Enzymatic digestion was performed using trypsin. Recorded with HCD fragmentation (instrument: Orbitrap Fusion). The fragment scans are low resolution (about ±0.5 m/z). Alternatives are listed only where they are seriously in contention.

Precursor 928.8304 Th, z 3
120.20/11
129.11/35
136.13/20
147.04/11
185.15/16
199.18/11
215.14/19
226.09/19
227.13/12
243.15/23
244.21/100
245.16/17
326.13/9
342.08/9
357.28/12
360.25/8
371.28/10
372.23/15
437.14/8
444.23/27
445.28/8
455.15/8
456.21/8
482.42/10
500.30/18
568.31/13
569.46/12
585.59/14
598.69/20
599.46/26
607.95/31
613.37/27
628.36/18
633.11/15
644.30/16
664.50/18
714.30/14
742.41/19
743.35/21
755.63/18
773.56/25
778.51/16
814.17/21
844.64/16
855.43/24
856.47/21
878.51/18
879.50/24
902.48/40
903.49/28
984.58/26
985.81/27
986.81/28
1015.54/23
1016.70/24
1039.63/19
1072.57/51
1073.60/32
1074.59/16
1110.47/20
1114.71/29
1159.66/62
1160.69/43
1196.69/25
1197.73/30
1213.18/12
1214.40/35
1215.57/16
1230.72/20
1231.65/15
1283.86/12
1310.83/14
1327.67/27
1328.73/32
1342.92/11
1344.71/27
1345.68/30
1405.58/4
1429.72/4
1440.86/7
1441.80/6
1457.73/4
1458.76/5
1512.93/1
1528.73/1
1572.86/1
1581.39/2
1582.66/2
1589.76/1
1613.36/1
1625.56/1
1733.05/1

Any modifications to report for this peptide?
No, none to report.

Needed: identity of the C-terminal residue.
Lysine, symbol K.

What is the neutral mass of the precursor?
With 1.00728 as the proton mass, (m/z − 1.00728) × 3 = 2783.469 Da.

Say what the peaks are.
mz,ion
147.04,y1
244.21,y2
357.28,y3
444.23,y4
644.30,y6
773.56,y7
902.48,y8
1015.54,y9
1072.57,y10
1159.66,y11
1230.72,y12
1344.71,y13
1457.73,y14
243.15,b2
371.28,b3
500.30,b4
613.37,b5
742.41,b6
855.43,b7
984.58,b8
607.95,b10++
1327.67,b11
1440.86,b12
1114.71,b20++
1214.40,b22++
129.11,y1-H2O
1196.69,b10-H2O
215.14,a2
226.09,y2-H2O or b2-NH3
664.50,b11++ or y13-NH3++
445.28,y4 iso1
903.49,y8 iso1
1073.60,y10 iso1
1160.69,y11 iso1
1231.65,y12 iso1
1441.80,b12 iso1

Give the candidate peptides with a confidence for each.
LEKEIELEETLLNASGLEESISIPK
Est. probability: 99%